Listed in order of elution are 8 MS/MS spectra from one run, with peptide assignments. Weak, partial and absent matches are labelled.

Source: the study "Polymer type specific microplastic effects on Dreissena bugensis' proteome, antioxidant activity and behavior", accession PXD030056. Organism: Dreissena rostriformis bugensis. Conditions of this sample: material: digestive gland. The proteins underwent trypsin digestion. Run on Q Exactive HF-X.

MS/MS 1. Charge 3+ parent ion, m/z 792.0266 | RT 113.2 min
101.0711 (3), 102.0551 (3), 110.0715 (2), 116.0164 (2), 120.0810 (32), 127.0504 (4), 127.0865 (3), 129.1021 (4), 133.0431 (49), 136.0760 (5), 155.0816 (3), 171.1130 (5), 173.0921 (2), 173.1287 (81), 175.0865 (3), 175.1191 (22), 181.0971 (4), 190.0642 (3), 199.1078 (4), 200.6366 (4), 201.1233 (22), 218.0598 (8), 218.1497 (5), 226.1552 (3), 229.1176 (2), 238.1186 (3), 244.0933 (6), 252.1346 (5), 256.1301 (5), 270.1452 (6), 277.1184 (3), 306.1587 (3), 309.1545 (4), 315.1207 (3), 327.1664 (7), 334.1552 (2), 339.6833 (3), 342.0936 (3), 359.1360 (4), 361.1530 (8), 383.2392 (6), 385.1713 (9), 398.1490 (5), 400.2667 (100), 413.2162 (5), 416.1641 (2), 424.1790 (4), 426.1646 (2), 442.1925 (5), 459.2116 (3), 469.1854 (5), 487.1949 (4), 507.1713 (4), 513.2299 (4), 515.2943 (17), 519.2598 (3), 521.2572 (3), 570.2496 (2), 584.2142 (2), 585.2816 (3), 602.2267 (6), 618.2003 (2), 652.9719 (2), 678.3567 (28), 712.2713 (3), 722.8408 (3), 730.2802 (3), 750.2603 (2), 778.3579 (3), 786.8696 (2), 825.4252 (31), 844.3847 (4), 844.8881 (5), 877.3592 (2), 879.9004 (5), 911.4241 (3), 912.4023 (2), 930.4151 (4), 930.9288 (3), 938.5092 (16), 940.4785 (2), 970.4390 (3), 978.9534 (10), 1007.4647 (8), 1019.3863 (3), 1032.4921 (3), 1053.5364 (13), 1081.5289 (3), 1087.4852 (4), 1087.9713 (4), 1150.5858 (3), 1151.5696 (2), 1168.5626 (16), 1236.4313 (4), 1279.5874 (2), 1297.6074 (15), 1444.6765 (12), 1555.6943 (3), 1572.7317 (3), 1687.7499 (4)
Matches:
  SVC(+71.04)GPTADQFEDDLFYDPKR | 70%
Fragment assignments: y1 = 175.12; y3 = 400.27; y3^2+ = 200.64; y4 = 515.29; y5 = 678.36; y5^2+ = 339.68; y6 = 825.43; y6^2+ = 413.22; y7 = 938.51; y8 = 1053.54; y9 = 1168.56; y10 = 1297.61; y11 = 1444.68; y11^2+ = 722.84; y12 = 1572.73; y12^2+ = 786.87; y13 = 1687.75; y13^2+ = 844.38; y14^2+ = 879.90; y16^2+ = 978.95; y17^2+ = 1007.46; b3 = 361.15; y3-NH3 = 383.24; y10-H2O = 1279.59; y12-NH3 = 1555.69; y12-NH3^2+ = 778.36; y16-NH3^2+ = 970.44; GP-CO internal = 127.09; GP internal = 155.08; PT-CO internal = 171.11; TA internal = 173.09; PT-H2O internal = 181.10; PT internal = 199.11; DL-CO internal = 201.12; PK internal = 226.16; DL internal = 229.12; GPT-H2O internal = 238.12; DQ internal = 244.09; PTA-H2O internal = 252.13; GPT internal = 256.13; PTA internal = 270.15; FE internal = 277.12; GPTA internal = 327.17; PTAD internal = 385.17; FYD internal = 426.16; FEDD internal = 507.17; PTADQ internal = 513.23; imm Q = 101.07; imm E = 102.06; imm F = 120.08; imm Y = 136.08; y13^2+ iso1 = 844.89

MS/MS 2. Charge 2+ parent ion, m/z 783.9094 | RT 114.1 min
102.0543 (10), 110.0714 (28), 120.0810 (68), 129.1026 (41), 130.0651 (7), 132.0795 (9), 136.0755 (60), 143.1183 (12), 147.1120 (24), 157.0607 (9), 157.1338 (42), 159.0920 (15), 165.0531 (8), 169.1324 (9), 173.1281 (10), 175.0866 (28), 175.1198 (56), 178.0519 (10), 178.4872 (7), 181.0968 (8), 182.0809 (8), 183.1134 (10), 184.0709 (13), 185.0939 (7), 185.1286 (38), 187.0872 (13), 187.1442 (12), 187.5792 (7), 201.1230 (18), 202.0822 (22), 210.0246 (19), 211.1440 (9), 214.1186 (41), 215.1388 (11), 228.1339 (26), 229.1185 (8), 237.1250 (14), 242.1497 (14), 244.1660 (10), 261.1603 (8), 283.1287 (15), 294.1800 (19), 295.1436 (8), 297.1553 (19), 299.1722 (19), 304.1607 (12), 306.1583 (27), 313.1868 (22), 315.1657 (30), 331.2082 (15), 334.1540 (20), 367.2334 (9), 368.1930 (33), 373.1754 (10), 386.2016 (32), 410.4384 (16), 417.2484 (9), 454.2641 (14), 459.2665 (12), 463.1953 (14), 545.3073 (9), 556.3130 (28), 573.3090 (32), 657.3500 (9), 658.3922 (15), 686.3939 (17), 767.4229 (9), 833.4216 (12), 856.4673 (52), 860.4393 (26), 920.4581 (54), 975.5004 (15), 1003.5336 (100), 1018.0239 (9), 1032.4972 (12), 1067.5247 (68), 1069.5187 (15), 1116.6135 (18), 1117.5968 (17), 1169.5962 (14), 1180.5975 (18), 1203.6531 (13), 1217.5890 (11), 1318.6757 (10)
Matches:
  ALNSLFSM(+15.99)LNQGVR with an M+1 precursor | 99%
PTMs: oxidation on M8 | Calculated monoisotopic mass: 1564.8032 Da | Order not fixed by the main ion series: A1-L2, G12-V13
Fragment assignments: y1 = 175.12; y3 = 331.21; y4 = 459.27; y5 = 573.31; y6 = 686.39; y7 = 833.42; y8 = 920.46; y9 = 1067.52; y10 = 1180.60; b2 = 185.13; b3 = 299.17; b4 = 386.20; y8-CH4SO = 856.47; y9-CH4SO = 1003.53; y10-CH4SO = 1116.61; y11-CH4SO = 1203.65; b4-H2O = 368.19; b9-H2O = 975.50; b11-H2O = 1217.59; a2 = 157.13; LNS-H2O internal = 297.16; LNS internal = 315.17; imm F = 120.08

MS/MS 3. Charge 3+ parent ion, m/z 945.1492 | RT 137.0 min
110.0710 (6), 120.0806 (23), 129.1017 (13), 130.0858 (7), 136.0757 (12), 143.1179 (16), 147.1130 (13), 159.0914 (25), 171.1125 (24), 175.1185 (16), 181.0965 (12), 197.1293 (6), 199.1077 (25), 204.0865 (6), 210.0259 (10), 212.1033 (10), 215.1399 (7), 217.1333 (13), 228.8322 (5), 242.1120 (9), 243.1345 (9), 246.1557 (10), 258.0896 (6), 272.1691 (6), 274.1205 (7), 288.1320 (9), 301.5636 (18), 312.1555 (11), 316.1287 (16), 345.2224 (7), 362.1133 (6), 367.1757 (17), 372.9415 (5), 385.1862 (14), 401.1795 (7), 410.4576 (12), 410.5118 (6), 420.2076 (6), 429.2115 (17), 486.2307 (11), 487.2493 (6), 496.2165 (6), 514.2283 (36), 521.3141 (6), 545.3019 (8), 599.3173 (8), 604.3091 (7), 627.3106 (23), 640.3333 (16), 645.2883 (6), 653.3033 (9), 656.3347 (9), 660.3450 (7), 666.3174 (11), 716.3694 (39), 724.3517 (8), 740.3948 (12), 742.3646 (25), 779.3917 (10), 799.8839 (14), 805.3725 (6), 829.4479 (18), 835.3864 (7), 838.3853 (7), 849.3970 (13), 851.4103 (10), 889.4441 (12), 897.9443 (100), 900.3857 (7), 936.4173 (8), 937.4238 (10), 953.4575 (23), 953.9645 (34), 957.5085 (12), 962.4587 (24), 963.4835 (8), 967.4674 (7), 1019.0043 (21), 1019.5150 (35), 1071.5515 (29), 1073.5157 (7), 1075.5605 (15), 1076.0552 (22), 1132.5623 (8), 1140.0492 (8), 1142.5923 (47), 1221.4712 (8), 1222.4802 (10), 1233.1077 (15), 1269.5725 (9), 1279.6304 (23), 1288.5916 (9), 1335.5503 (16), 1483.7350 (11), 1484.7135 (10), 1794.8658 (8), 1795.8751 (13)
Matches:
  GLPTWQ(+0.98)LLEPVDGFHANQIGNAEVAR | 65%
  GLPTWQLLEPVDGFHANQIGNAEVAR with an M+1 precursor | 20%
Deamidation and a 13C precursor both add about 1 Da.
Fragment assignments, assuming the first: y1 = 175.12; y2 = 246.16; y3 = 345.22; y5 = 545.30; y7 = 716.37; y8 = 829.45; y9 = 957.51; y10 = 1071.55; y11 = 1142.59; y12 = 1279.63; y12^2+ = 640.33; y14 = 1483.74; y14^2+ = 742.36; y15^2+ = 799.88; y17 = 1794.87; y17^2+ = 897.94; y18^2+ = 962.46; y19^2+ = 1019.00; y20^2+ = 1075.56; y22^2+ = 1233.11; b2 = 171.11; y18-H2O^2+ = 953.46; y18-NH3^2+ = 953.96; b6-H2O = 666.32; a2 = 143.12; PT-H2O internal = 181.10; PV internal = 197.13; PT internal = 199.11; Q(+0.98)L-CO internal = 215.14; Q(+0.98)L internal = 243.13; TW internal = 288.13; PVD internal = 312.16; WQ(+0.98) internal = 316.13; PTW-H2O internal = 367.18; PTW internal = 385.19; WQ(+0.98)L internal = 429.21; PTWQ(+0.98) internal = 514.23; PTWQ(+0.98)L internal = 627.31; PVDGFH internal = 653.30; PTWQ(+0.98)LL internal = 740.39; imm H = 110.07; imm F = 120.08; imm W = 159.09; y19^2+ iso1 = 1019.52; y20^2+ iso1 = 1076.06; y17 iso1 = 1795.88

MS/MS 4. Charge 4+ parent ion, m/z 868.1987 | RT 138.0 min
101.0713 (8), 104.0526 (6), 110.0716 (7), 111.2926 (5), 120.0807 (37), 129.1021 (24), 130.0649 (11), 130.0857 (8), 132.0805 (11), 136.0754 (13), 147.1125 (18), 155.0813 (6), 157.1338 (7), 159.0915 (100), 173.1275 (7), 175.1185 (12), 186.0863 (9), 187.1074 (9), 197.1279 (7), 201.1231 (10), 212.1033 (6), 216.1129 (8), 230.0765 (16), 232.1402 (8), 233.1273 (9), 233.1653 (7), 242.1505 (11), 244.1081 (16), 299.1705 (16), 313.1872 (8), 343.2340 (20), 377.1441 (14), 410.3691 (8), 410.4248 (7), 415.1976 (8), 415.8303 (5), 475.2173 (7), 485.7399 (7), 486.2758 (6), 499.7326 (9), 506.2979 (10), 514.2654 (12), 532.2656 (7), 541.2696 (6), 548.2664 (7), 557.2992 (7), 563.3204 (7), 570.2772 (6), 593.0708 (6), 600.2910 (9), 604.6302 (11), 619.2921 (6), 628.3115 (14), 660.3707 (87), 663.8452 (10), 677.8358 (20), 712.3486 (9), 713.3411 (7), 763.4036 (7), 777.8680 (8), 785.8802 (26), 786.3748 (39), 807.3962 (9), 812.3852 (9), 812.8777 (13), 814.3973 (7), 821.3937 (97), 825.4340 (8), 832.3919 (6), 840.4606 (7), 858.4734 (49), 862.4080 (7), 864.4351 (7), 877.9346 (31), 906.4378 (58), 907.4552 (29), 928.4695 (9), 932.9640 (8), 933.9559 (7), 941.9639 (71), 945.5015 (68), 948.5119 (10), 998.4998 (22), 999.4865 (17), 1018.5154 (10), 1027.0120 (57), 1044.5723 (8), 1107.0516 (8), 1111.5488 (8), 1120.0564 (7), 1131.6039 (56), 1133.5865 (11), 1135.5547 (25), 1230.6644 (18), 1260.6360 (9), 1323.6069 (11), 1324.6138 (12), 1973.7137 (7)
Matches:
  RQSPMFNHLSGVSEAIGALGWVSVSPTPGPYVK with an M+1 precursor | 98%
PTMs: none | Calculated monoisotopic mass: 3467.7660 Da | Order not fixed by the main ion series: R1-M5, F6-H8, S10-G11, S13-E14, P26-T27, P30-V32
Fragment assignments: y1 = 147.11; y4 = 506.30; y5 = 563.32; y6 = 660.37; y8 = 858.47; y9 = 945.50; y10 = 1044.57; y11 = 1131.60; y12 = 1230.66; b5 = 600.29; b8^2+ = 499.73; b9 = 1111.55; b11^2+ = 628.31; b12^2+ = 677.84; b14^2+ = 785.88; b15^2+ = 821.39; b16^2+ = 877.93; b17^2+ = 906.44; b17^3+ = 604.63; b18^2+ = 941.96; b19^2+ = 998.50; b20^2+ = 1027.01; b21^2+ = 1120.06; y1-H2O = 129.10; y1-NH3 = 130.09; y8-H2O = 840.46; y9-NH3 = 928.47; y11-H2O^2+ = 557.30; b11-H2O^2+ = 619.29; b13-H2O^2+ = 712.35; b15-H2O^2+ = 812.39; b15-NH3^2+ = 812.88; b18-H2O^2+ = 932.96; b20-NH3^2+ = 1018.52; PG internal = 155.08; LS-CO internal = 173.13; VS internal = 187.11; LS internal = 201.12; GW-CO internal = 216.11; AIG internal = 242.15; GW internal = 244.11; GALG internal = 299.17; AIGA internal = 313.19; PGPY internal = 415.20; PGPYV internal = 514.27; imm Q = 101.07; imm M = 104.05; imm H = 110.07; imm F = 120.08; imm Y = 136.08; imm W = 159.09; b14^2+ iso1 = 786.37

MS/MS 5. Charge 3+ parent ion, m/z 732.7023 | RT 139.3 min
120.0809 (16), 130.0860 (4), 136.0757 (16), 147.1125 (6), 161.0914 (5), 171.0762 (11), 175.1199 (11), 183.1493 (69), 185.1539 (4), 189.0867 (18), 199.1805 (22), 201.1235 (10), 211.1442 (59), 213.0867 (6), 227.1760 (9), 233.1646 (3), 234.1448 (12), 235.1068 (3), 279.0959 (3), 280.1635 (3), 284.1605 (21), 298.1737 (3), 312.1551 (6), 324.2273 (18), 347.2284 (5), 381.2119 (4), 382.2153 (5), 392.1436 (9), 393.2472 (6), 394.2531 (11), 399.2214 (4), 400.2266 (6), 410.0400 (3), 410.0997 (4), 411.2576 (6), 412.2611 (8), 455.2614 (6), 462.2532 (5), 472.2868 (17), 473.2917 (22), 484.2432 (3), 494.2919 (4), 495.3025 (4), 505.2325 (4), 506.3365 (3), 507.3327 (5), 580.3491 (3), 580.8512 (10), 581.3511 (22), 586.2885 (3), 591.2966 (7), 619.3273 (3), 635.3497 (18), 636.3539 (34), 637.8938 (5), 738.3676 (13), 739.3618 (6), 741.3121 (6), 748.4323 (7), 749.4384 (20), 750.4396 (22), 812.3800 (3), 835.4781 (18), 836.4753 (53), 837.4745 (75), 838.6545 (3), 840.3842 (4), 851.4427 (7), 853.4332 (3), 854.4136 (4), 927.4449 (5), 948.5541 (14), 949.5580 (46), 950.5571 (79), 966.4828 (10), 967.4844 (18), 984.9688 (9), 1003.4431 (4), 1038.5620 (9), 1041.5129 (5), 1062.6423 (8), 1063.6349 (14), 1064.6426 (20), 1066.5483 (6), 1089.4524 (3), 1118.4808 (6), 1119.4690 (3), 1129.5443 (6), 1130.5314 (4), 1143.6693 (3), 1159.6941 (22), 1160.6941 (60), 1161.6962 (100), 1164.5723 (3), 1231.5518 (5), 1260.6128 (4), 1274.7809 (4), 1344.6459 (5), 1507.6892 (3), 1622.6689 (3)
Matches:
  ILDERPENVYDIFEDISK with an M+1 precursor | 90%
PTMs: none | Calculated monoisotopic mass: 2194.0794 Da | Order not fixed by the main ion series: E4-E7
Fragment assignments: y1 = 147.11; y2 = 234.14; y3 = 347.23; y4 = 462.25; y5 = 591.30; y6 = 738.37; y7 = 851.44; y8 = 966.48; y9 = 1129.54; y15^2+ = 927.44; y16^2+ = 984.97; y17^2+ = 1041.51; b2 = 227.18; b7 = 853.43; b8 = 967.48; b8^2+ = 484.24; b9 = 1066.55; b11 = 1344.65; y1-NH3 = 130.09; y14-NH3^2+ = 854.41; a2 = 199.18; a9 = 1038.56; imm F = 120.08; imm Y = 136.08

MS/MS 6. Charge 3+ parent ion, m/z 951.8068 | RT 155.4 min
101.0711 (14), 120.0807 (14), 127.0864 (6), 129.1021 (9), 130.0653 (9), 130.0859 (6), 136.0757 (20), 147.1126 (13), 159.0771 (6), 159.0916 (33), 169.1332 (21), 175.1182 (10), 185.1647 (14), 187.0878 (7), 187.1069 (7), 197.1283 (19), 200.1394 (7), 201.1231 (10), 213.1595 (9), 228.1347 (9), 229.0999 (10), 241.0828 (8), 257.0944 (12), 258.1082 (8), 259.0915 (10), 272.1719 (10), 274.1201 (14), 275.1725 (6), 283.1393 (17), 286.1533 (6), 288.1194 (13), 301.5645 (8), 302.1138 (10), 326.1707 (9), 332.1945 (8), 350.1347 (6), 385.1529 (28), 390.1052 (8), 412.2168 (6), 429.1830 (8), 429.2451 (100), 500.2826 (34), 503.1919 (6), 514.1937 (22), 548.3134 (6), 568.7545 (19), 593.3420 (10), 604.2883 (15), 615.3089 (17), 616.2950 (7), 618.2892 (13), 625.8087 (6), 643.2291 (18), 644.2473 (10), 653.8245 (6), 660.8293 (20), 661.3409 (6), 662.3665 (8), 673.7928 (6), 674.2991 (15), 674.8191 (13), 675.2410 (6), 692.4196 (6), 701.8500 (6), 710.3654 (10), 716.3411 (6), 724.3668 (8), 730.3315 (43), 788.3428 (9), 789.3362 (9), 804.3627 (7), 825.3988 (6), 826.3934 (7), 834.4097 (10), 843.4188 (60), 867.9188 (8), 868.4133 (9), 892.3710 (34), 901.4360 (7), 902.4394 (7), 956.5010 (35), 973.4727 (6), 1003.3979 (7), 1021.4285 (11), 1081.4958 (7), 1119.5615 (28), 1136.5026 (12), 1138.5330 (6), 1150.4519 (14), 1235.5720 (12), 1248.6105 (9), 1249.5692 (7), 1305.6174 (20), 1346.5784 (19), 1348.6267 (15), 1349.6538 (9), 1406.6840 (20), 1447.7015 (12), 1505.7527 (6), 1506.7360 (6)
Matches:
  C(+57.02)LQ(-17.03)EEIHKDVLVTGEYLLDDAPGQK | 75%
Fragment assignments: y1 = 147.11; y2 = 275.17; y3 = 332.19; y4 = 429.25; y5 = 500.28; y6 = 615.31; y7 = 730.33; y8 = 843.42; y9 = 956.50; y10 = 1119.56; y11 = 1248.61; y12 = 1305.62; y13 = 1406.68; y14 = 1505.75; b2 = 274.12; b3 = 385.15; b4 = 514.19; b5 = 643.23; b9 = 1136.50; b9^2+ = 568.75; b10 = 1235.57; b10^2+ = 618.29; b12 = 1447.70; b12^2+ = 724.37; b15^2+ = 867.92; y1-H2O = 129.10; y1-NH3 = 130.09; y4-NH3 = 412.22; y8-H2O = 825.40; y8-NH3 = 826.39; y11-NH3^2+ = 616.30; TG internal = 159.08; VL-CO internal = 185.16; VT internal = 201.12; VL internal = 213.16; Q(-17.03)E internal = 241.08; EE internal = 259.09; PGQ internal = 283.14; TGE internal = 288.12; GEY internal = 350.13; imm Q = 101.07; imm Y = 136.08; b15^2+ iso1 = 868.41

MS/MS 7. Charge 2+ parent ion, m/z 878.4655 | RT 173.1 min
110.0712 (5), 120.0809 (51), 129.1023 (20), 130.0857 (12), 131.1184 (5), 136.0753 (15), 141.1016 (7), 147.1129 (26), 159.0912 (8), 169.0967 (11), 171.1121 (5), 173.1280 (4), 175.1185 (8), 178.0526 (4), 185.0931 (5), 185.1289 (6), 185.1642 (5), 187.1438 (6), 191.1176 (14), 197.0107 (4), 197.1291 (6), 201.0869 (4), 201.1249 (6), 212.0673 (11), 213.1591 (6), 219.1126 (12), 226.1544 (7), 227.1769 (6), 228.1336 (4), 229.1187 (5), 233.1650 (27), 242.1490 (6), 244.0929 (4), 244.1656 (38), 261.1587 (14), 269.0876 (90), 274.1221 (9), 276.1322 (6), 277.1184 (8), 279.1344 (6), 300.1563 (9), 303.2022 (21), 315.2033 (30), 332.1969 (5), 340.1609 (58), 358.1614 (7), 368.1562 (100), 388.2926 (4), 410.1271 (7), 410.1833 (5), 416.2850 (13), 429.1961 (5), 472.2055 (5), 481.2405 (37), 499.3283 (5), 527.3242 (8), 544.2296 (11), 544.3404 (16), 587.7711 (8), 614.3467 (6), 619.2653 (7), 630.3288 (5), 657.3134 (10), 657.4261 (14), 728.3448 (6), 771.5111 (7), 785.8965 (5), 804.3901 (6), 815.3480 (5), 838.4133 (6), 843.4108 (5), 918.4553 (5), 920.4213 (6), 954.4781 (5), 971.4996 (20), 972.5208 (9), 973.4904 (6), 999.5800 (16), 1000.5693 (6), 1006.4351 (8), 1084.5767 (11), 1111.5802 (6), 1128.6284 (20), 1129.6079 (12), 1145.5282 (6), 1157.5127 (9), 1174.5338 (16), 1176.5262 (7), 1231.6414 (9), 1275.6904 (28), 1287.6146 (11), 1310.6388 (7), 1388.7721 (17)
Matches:
  N(-17.03)NGVLFENDLLQIGVK | 35%
  NN(-17.03)GVLFENDLLQIGVK | 35%
These differ only in where the modification sits.
Fragment assignments, assuming the first: y1 = 147.11; y3 = 303.20; y4 = 416.29; y5 = 544.34; y6 = 657.43; y9 = 999.58; y10 = 1128.63; y11 = 1275.69; y12 = 1388.77; b2 = 212.07; b3 = 269.09; b4 = 368.16; b5 = 481.24; y1-H2O = 129.10; y1-NH3 = 130.09; y5-NH3 = 527.32; a4 = 340.16; IG internal = 171.11; VL-CO internal = 185.16; DL-CO internal = 201.12; VL internal = 213.16; LL internal = 227.18; DL internal = 229.12; LF-CO internal = 233.17; LQ internal = 242.15; EN internal = 244.09; LF internal = 261.16; FE internal = 277.12; ENDL internal = 472.21; imm F = 120.08

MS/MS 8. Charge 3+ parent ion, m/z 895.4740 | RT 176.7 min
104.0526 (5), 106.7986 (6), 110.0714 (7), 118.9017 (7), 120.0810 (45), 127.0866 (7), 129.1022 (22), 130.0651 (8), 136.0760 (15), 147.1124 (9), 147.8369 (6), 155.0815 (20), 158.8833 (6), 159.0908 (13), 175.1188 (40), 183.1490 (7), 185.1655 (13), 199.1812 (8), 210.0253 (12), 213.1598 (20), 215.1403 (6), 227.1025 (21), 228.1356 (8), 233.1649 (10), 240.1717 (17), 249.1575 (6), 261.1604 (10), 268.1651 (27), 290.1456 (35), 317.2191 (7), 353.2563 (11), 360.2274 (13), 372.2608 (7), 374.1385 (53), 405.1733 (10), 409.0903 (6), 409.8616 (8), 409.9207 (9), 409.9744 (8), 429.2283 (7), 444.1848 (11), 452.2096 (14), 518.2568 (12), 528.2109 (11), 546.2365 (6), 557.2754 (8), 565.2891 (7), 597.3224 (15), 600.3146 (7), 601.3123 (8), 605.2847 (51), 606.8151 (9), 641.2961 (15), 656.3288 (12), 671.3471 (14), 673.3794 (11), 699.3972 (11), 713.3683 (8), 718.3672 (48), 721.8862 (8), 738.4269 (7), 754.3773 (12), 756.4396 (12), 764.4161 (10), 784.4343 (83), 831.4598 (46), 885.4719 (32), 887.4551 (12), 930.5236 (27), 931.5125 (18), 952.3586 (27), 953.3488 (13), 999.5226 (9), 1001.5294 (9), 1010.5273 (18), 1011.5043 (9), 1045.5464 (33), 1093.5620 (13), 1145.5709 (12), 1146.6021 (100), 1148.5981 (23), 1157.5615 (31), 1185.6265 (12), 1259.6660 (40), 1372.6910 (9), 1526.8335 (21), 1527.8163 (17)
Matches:
  KVEGWALPEM(+15.99)PGLITDVILSLDDR with an M+1 precursor | 95%
PTMs: oxidation on M10 | Calculated monoisotopic mass: 2682.3939 Da | Order not fixed by the main ion series: K1-W5, P8-E9, P11-G12
Fragment assignments: y1 = 175.12; y2 = 290.15; y3 = 405.17; y4 = 518.26; y5 = 605.28; y6 = 718.37; y7 = 831.46; y8 = 930.52; y9 = 1045.55; y10 = 1146.60; y11 = 1259.67; y14 = 1526.83; b5 = 600.31; b6 = 671.35; b7 = 784.43; b9 = 1010.53; b10 = 1157.56; b12^2+ = 656.33; y10-NH3^2+ = 565.29; b10-CH4SO = 1093.56; a7 = 756.44; PG-CO internal = 127.09; PG internal = 155.08; VI-CO internal = 185.17; VI internal = 213.16; IT internal = 215.14; PE internal = 227.10; PGL internal = 268.17; PEM(+15.99) internal = 374.14; EGWA internal = 444.18; PEM(+15.99)PG internal = 528.21; PGLITD internal = 597.32; PEM(+15.99)PGL internal = 641.30; imm M = 104.05; imm W = 159.09; b5 iso1 = 601.31